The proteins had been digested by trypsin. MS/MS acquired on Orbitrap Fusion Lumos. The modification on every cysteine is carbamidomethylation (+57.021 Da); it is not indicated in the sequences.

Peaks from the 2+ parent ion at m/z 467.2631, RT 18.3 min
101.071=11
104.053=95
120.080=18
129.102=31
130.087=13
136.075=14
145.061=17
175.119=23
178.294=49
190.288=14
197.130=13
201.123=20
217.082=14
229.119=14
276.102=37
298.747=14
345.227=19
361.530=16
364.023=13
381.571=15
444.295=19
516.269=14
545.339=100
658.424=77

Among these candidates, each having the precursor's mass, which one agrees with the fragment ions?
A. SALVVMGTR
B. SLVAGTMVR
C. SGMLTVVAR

SGMLTVVAR, candidate C. The counts of b and y ions that match are 1 for A, 2 for B and 7 for C.

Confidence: firm, 99%
Explained peaks: 545.339 -> y5+; 104.053 -> imm(M); 658.424 -> y6+; 276.102 -> b3+; 175.119 -> y1+; 201.123 -> int TV; 345.227 -> y3+; 444.295 -> y4+; 145.061 -> b2+